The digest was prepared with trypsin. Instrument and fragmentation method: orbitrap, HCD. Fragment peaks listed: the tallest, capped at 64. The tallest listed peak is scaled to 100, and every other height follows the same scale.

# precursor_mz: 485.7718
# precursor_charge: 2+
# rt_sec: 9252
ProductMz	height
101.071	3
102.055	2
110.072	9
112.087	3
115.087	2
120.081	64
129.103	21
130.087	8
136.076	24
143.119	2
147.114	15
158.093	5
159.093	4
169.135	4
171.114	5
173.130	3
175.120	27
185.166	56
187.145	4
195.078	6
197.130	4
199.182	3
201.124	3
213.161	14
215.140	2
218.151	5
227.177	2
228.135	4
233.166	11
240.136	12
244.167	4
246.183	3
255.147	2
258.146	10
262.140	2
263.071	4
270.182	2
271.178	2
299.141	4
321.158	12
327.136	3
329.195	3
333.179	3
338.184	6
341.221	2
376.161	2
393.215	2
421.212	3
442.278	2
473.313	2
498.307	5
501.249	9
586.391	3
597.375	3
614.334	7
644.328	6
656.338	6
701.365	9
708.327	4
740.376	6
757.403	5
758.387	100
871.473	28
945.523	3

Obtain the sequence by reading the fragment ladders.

Precursor m/z = 485.7718, charge = 2+, neutral mass = 969.529 Da.

Here is the y series, read from the C-terminus and starting from water plus a proton (19.018):
y1 175.120: +156.102 = R
y2 338.184: +163.064 = Y
y3 501.249: +163.065 = Y
y4 614.334: +113.085 = L/I
y5 701.365: +87.031 = S
y6 758.387: +57.022 = G
y7 871.473: +113.086 = L/I
End of the y ladder to MH+: 99.06 = V

We read the b series from the N-terminus, starting from a proton (1.007):
b2 213.161: +212.154 = a gap that fits L/I + V (order open)
b3 270.182: +57.021 = G

The spectrum is assigned to VLGSLYYR, calculated mass 969.528 Da. The ladders do not distinguish L from I.

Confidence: 99%
What each peak is: y6 = 758.387, a2 = 185.166, y7 = 871.473, y1 = 175.120, Imm-Y = 136.076, b2 = 213.161, y2-NH3 = 321.158, int. LGS-H2O = 240.136, int. LGS = 258.146, y5 = 701.365, y3 = 501.249, y4 = 614.334, y6-H2O = 740.376, y2 = 338.184, y1-NH3 = 158.093, int. LG = 171.114, int. YY-CO = 299.141, int. SL = 201.124, int. GSLY = 421.212, Imm-R-NH3 = 112.087, int. YY = 327.136, int. SL-CO = 173.130, int. LG-CO = 143.119, b3 = 270.182